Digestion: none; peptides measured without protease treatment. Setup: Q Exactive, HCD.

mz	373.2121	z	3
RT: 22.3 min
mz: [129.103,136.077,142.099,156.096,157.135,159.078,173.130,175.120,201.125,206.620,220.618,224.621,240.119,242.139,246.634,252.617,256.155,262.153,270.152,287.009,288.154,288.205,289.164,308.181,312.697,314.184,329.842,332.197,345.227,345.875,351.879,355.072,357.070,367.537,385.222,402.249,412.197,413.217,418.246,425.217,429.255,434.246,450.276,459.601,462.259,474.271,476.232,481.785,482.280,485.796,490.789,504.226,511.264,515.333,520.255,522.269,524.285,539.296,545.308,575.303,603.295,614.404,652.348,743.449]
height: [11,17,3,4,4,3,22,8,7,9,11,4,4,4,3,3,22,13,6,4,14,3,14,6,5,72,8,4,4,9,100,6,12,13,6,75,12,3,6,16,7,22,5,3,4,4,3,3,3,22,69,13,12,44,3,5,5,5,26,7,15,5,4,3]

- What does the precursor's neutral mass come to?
  Subtract 1.00728 from the m/z and multiply the result by 3: 1116.614 Da.

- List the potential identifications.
  M[Oxidation]AREVINRI - near certain, 99%

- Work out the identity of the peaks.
  252.617,b4++
288.205,y2
351.879,prec-CH4SO+++
367.537,prec-NH3+++
385.222,y3-NH3
402.249,y3
450.276,y7++
476.232,a4
485.796,y8++
504.226,b4
515.333,y4
539.296,b5-CH4SO
575.303,a5
603.295,b5
614.404,y5
743.449,y6

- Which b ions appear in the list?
  b4 and b5.

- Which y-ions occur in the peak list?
  y2, y3, y4, y5, y6, y7 and y8.

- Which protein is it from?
  Isoleucine--tRNA ligase, cytoplasmic (IARS1, P41252), residues 986 to 994.

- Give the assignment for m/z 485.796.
  Peak at m/z 485.796, assigned y8++: the last 8 residues (AREVINRI), charge 2+.